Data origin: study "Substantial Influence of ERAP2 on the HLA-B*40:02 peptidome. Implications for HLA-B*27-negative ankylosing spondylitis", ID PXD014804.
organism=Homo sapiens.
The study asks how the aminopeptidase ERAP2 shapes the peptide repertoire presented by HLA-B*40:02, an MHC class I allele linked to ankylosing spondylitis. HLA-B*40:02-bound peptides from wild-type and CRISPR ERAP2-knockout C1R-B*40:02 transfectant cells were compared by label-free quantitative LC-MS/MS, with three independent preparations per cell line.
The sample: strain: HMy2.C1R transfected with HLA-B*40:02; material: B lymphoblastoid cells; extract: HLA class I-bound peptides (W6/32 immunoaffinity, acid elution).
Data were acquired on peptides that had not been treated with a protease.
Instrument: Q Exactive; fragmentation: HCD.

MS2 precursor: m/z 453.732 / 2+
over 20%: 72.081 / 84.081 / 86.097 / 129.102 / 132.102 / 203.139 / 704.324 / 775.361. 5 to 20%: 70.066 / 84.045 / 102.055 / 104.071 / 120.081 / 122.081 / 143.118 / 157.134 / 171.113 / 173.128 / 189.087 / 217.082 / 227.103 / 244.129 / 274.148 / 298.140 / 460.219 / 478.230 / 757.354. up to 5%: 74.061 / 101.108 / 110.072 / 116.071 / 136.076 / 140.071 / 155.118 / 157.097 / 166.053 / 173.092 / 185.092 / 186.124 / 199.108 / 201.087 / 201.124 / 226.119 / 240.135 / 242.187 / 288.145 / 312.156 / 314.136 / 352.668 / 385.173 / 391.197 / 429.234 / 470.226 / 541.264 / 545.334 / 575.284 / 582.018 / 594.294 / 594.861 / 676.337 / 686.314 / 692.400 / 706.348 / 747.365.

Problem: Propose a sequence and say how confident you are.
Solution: KDFSPEAL (confidence 0.99)

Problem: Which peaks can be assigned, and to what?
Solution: 70.066 imm. P | 84.045 imm. E-H2O | 84.081 imm. K-NH3 | 86.097 imm. L/I | 101.108 a1 | 102.055 imm. E | 120.081 imm. F | 132.102 y1 | 157.097 int SP-CO | 173.092 int EA-CO | 185.092 int SP | 201.087 int EA | 203.139 y2 | 226.119 b2-H2O | 227.103 b2-NH3 | 244.129 b2 | 288.145 b5++ | 298.140 int PEA | 314.136 int SPE | 352.668 b6++ | 385.173 int SPEA | 391.197 b3 | 429.234 y4 | 460.219 b4-H2O | 478.230 b4 | 575.284 b5 | 686.314 b6-H2O | 704.324 b6 | 747.365 a7 | 757.354 b7-H2O | 775.361 b7

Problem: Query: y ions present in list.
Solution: y1, y2 and y4.

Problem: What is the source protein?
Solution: Eukaryotic translation initiation factor 3 subunit H (EIF3H, O15372), residues 180 to 187.

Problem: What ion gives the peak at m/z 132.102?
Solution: The m/z 132.102 peak is y1, meaning the last residue (L), charge 1+.

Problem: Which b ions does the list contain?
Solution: b2, b3, b4, b5, b6 and b7.